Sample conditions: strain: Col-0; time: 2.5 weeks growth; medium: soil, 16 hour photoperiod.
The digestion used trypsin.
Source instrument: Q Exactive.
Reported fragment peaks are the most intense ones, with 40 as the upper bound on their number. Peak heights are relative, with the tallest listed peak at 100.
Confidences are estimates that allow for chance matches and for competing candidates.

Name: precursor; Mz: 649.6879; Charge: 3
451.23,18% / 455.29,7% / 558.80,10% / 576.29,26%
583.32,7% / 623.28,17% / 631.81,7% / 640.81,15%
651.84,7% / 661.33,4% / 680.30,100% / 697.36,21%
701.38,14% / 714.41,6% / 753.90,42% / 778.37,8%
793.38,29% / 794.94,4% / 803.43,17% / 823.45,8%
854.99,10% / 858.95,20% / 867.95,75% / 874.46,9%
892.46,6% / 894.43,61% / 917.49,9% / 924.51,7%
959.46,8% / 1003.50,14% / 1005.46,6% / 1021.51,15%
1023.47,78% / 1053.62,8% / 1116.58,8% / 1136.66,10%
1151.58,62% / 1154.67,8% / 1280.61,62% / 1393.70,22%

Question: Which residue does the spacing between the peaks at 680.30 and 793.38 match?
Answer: The interval measures 113.08 and matches leucine or isoleucine (L/I), residue mass 113.08.

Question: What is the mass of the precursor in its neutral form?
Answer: Result 1946.042 Da; calc: (m/z − 1.00728) × 3.

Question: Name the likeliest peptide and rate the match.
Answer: LVEVLLEKETIGGDEFR (prob. 0.99)

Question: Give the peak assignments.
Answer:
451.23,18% y_3 / 455.29,7% internal-EVLL / 558.80,10% none / 576.29,26% y_10^2
583.32,7% none / 623.28,17% y_5 / 631.81,7% y_11-H2O^2 / 640.81,15% y_11^2
651.84,7% none / 661.33,4% none / 680.30,100% y_6 / 697.36,21% y_12^2
701.38,14% none / 714.41,6% none / 753.90,42% y_13^2 / 778.37,8% none
793.38,29% y_7 / 794.94,4% none / 803.43,17% y_14^2 / 823.45,8% none
854.99,10% none / 858.95,20% y_15-H2O^2 / 867.95,75% y_15^2 / 874.46,9% none
892.46,6% none / 894.43,61% y_8 / 917.49,9% y_16^2 / 924.51,7% none
959.46,8% none / 1003.50,14% none / 1005.46,6% y_9-H2O / 1021.51,15% none
1023.47,78% y_9 / 1053.62,8% b_9 / 1116.58,8% none / 1136.66,10% b_10-H2O
1151.58,62% y_10 / 1154.67,8% b_10 / 1280.61,62% y_11 / 1393.70,22% y_12

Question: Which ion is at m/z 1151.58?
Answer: m/z 1151.58 is assigned as y_10, that is, the last 10 residues (KETIGGDEFR), charge 1+.

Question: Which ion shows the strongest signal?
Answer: It is y_6 at m/z 680.30: the last 6 residues (GGDEFR), charge 1+.

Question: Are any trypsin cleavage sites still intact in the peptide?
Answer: 1, located after K8.

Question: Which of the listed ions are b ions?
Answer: b9 and b10.